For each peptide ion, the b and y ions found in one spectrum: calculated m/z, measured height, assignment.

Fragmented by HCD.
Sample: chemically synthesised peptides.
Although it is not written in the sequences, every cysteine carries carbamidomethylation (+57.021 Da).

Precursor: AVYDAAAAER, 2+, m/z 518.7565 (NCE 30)
171.113 31 b2
175.119 11 y1
304.162 3 y2
334.176 3 b3
375.199 9 y3
433.704 7 y8²⁺
446.236 27 y4
449.203 4 b4
517.273 35 y5
520.240 2 b5
588.310 56 y6
591.277 1 b6
703.337 58 y7
866.400 100 y8

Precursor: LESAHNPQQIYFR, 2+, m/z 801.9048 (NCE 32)
175.119 10 y1
243.134 6 b2
322.187 5 y2
330.166 7 b3
476.256 2 y7²⁺
485.251 13 y3
503.241 1 b9²⁺
533.277 2 y8²⁺
538.262 19 b5
598.335 6 y4
601.807 16 y9²⁺
637.325 3 y10²⁺
652.305 24 b6
680.841 10 y11²⁺
726.393 9 y5
745.363 3 y12²⁺
854.452 3 y6
877.416 2 b8
951.505 100 y7
1005.475 2 b9
1065.548 43 y8
1118.559 2 b10
1202.607 11 y9
1273.644 3 y10
1281.622 1 b11
1360.676 5 y11

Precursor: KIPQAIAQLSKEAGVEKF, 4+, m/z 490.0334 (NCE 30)
166.086 100 y1
234.152 8 b4²⁺
242.186 14 b2
269.671 11 b5²⁺
294.181 23 y2
326.213 8 b6²⁺
412.559 3 y11³⁺
423.224 15 y3
436.238 3 y12³⁺
454.248 11 y8²⁺
467.298 21 b4
497.764 29 y9²⁺
538.335 96 b5
554.306 64 y10²⁺
555.317 8 b16³⁺
572.649 4 y16³⁺
579.314 16 y5
618.335 25 y11²⁺
650.351 34 y6
653.854 88 y12²⁺
710.396 16 y13²⁺
722.456 7 b7
745.914 5 y14²⁺
779.393 16 y7
850.515 8 b8
907.488 10 y8
994.520 14 y9
1107.604 5 y10

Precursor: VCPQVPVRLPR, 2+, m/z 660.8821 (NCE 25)
175.119 13 y1
260.106 30 b2
272.172 10 y2
369.243 3 y6²⁺
385.256 5 y3
485.218 6 b4
531.333 100 y9²⁺
584.286 12 b5
611.348 24 y10²⁺
737.478 23 y6
836.547 5 y7
936.508 7 b8
1049.592 9 b9
1061.658 22 y9
1146.645 4 b10

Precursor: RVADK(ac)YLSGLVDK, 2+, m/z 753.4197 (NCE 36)
147.113 46 y1
262.140 85 y2
327.214 5 b3
361.208 30 y3
388.208 9 b6²⁺
442.241 63 b4
444.751 10 b7²⁺
474.292 5 y4
488.267 10 b8²⁺
516.777 5 b9²⁺
531.314 6 y5
612.346 31 b5
618.346 12 y6
731.430 4 y7
775.410 55 b6
888.494 26 b7
975.526 13 b8
1032.547 100 b9
1064.599 6 y9
1145.631 67 b10
1244.700 23 b11
1359.727 34 b12

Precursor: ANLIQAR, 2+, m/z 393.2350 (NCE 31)
175.119 25 y1
186.087 68 b2
246.156 12 y2
299.171 15 b3
374.215 100 y3
487.299 94 y4
600.383 79 y5
714.426 9 y6

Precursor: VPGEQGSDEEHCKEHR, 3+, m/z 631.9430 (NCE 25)
312.178 17 y2
562.749 33 y8²⁺
692.289 33 y11²⁺
849.350 100 y14²⁺
897.877 50 y15²⁺

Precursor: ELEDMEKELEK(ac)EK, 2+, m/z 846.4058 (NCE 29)
147.113 42 y1
243.134 42 b2
276.155 29 y2
372.177 5 b3
446.261 48 y3
473.266 4 y7²⁺
487.203 15 b4
575.304 40 y4
603.308 34 y9²⁺
618.244 14 b5
660.821 60 y10²⁺
688.388 38 y5
725.343 100 y11²⁺
747.287 15 b6
781.885 50 y12²⁺
817.430 64 y6
875.382 6 b7
945.525 77 y7
1004.424 24 b8
1074.568 50 y8
1117.508 16 b9
1205.608 42 y9
1246.551 20 b10
1320.635 48 y10
1416.656 5 b11
1449.678 32 y11
1545.699 12 b12

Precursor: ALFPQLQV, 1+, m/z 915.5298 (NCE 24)
332.197 1 b3
359.229 3 y3
557.308 8 b5
584.340 100 y5
670.392 32 b6
731.409 23 y6
798.451 21 b7

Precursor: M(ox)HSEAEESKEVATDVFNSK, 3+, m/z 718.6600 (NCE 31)
147.113 25 y1
234.145 22 y2
285.102 60 b2
348.188 32 y3
372.134 7 b3
495.256 34 y4
501.176 8 b4
572.213 7 b5
587.738 43 b10²⁺
594.325 29 y5
619.325 5 y11²⁺
637.272 25 b11²⁺
701.256 14 b6
709.352 36 y6
780.828 19 b14²⁺
810.399 63 y7
827.402 8 y15²⁺
830.299 33 b7
881.436 100 y8
891.923 14 y16²⁺
917.331 23 b8
935.439 50 y17²⁺
980.505 60 y9
1109.547 47 y10
1237.642 5 y11

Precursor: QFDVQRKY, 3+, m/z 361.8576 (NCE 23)
182.081 6 y1
297.672 15 y4²⁺
347.206 49 y5²⁺
387.698 1 b6²⁺
404.719 100 y6²⁺
451.746 15 b7²⁺
466.277 4 y3
478.253 27 y7²⁺
594.336 12 y4
693.404 1 y5

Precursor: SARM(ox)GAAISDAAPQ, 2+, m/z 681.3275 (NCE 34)
147.076 18 y1
244.129 100 y2
315.166 3 y3
387.700 1 b8²⁺
488.729 2 b10²⁺
661.309 4 b7
774.393 2 b8
976.452 4 b10
1047.489 3 b11
1118.526 12 b12

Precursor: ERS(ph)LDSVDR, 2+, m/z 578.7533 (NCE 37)
175.119 100 y1
286.151 20 b2
290.146 11 y2
389.214 8 y3
453.149 3 b3
476.246 90 y4
514.232 6 y8²⁺
591.273 38 y5
681.260 4 b5
704.357 30 y6
871.356 2 y7
982.388 2 b8